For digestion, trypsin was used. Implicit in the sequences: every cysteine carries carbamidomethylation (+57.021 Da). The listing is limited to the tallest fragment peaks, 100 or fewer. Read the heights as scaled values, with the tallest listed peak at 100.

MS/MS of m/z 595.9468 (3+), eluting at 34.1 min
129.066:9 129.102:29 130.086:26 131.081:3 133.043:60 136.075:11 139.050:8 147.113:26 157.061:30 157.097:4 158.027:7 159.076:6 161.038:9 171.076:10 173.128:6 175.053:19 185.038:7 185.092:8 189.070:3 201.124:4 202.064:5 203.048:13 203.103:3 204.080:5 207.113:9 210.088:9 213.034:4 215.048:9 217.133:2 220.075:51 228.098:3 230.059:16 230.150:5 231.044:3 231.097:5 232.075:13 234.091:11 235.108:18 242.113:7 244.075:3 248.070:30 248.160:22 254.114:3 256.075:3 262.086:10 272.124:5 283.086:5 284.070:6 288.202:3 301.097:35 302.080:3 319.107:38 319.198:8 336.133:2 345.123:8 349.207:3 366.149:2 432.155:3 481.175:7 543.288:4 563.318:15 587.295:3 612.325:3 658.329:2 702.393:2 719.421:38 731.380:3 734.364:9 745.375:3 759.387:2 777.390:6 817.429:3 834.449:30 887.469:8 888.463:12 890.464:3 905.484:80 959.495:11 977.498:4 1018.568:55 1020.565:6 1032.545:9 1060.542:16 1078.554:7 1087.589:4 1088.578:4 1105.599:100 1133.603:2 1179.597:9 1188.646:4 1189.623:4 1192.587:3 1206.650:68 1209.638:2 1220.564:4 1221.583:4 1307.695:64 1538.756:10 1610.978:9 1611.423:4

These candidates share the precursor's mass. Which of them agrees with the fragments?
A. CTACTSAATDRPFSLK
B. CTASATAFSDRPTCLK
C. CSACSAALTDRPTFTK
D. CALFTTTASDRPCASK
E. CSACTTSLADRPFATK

Final answer: E, CSACTTSLADRPFATK. The b and y ions that match come to 3 for A, 2 for B, 7 for C, 2 for D and 15 for E.

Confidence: 99%
Ions assigned:
129.102,y1-H2O
130.086,y1-NH3
131.081,internal-SA-CO
133.043,a1
147.113,y1
159.076,internal-SA
173.128,internal-SL-CO
185.092,internal-TT-H2O
201.124,internal-SL
203.103,internal-TT
204.080,internal-AC-CO
220.075,a2
230.059,b2-H2O
230.150,y2-H2O
232.075,internal-AC
234.091,internal-CT-CO
244.075,internal-CT-H2O
248.070,b2
248.160,y2
262.086,internal-CT
301.097,b3-H2O
319.107,b3
319.198,y3
563.318,y5
702.393,y6-NH3
719.421,y6
734.364,y13 2+
834.449,y7
887.469,y8-H2O
888.463,y8-NH3
905.484,y8
1018.568,y9
1087.589,y10-H2O
1088.578,y10-NH3
1105.599,y10
1188.646,y11-H2O
1189.623,y11-NH3
1206.650,y11
1307.695,y12
1538.756,y14